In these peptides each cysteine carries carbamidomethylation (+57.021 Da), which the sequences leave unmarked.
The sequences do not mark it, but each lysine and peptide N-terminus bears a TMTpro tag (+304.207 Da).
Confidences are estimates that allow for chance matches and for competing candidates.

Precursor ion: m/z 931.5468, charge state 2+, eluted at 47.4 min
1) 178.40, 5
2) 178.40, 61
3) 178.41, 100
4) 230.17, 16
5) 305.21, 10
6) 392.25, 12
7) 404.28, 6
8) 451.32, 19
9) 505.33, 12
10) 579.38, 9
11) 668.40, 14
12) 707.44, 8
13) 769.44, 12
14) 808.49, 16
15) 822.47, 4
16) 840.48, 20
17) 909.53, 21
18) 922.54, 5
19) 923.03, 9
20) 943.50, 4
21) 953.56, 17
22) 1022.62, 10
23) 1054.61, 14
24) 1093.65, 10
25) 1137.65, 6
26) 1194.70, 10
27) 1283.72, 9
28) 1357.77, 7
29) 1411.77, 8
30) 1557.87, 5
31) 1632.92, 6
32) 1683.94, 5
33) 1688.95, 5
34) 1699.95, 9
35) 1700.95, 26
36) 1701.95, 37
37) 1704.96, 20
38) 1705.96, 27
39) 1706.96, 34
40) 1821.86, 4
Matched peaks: 451.32: y1 | 579.38: y2 | 707.44: y3 | 808.49: y4 | 909.53: y5 | 1022.62: y6 | 1093.65: y7 | 1194.70: y8 | 1357.77: y9 | 392.25: b1 | 505.33: b2 | 668.40: b3 | 769.44: b4 | 840.48: b5 | 953.56: b6 | 1054.61: b7 | 1283.72: b9 | 1411.77: b10 | 822.47: b5-H2O | 1137.65: b8-H2O | 922.54: precursor-H2O^2+ | 923.03: precursor-NH3^2+ | 305.21: whole tag
Hits:
  SLYTALTTQQK, 99%
Modified residues: only the fixed ones; Mass error: -0.8 ppm; Explained intensity: 41%; Backbone bonds with an ion: 10 of 10; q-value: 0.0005; Organism: Homo sapiens; Observed mass: 1861.079 Da; Cleavage: one end was not made by the enzyme

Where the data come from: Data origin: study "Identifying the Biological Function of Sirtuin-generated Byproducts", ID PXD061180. Taxonomy: Homo sapiens. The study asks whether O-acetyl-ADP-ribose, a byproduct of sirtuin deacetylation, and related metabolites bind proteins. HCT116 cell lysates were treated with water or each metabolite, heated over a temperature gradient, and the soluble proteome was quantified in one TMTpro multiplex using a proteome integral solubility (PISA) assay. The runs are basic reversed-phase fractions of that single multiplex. Experimental condition: strain: HCT116; material: cell lysate; extract: soluble fraction after 48-58 °C heat gradient; multiplexed treatments: water control, O-acetyl-ADP-ribose, ADP-ribose, nicotinamide, NAD, AMP (1 mM each). Protease: trypsin. The fragmentation method was HCD, and the measurements were made on Orbitrap Fusion Lumos.